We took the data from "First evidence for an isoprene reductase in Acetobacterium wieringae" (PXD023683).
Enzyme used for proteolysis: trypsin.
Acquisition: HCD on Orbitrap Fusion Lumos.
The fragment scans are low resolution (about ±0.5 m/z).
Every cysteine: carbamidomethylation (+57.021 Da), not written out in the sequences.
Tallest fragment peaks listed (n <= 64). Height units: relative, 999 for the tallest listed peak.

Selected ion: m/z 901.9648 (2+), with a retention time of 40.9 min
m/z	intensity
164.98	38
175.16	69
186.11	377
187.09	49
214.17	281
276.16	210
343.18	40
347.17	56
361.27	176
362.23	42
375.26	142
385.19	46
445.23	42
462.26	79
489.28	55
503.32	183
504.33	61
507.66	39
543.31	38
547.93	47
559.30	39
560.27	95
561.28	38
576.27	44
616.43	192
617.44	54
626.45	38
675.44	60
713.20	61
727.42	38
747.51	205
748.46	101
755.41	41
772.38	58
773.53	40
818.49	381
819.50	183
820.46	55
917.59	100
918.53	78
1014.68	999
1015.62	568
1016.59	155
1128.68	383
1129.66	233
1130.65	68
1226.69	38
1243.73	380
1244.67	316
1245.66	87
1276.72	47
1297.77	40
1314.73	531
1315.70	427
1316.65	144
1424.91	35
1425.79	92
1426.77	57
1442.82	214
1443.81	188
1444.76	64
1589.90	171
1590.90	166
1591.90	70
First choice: NVFQADNPVAMIQSIR - 0.99
PTMs: none; Chemical formula: C78H127N23O24S; Precursor mass error: +0.3 ppm; Share of listed intensity explained: 82%; Bonds covered: 13 of 15; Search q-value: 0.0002; Neutral mass: 1801.915 Da
What each peak is: {"175.16": "y1", "375.26": "y3", "503.32": "y4", "616.43": "y5", "747.51": "y6", "818.49": "y7", "917.59": "y8", "1014.68": "y9", "1128.68": "y10", "1243.73": "y11", "1314.73": "y12", "1442.82": "y13", "1589.90": "y14", "214.17": "b2", "361.27": "b3", "489.28": "b4", "560.27": "b5", "675.44": "b6", "1226.69": "y11-NH3", "1297.77": "y12-NH3", "1424.91": "y13-H2O", "1425.79": "y13-NH3", "343.18": "b3-H2O", "543.31": "b5-NH3", "772.38": "b7-NH3", "186.11": "a2", "362.23": "b3 13C", "504.33": "y4 13C", "561.28": "b5 13C", "617.44": "y5 13C", "748.46": "y6 13C", "819.50": "y7 13C", "1015.62": "y9 13C", "1129.66": "y10 13C", "1244.67": "y11 13C", "1315.70": "y12 13C", "1426.77": "y13-NH3 13C", "1443.81": "y13 13C", "1590.90": "y14 13C"}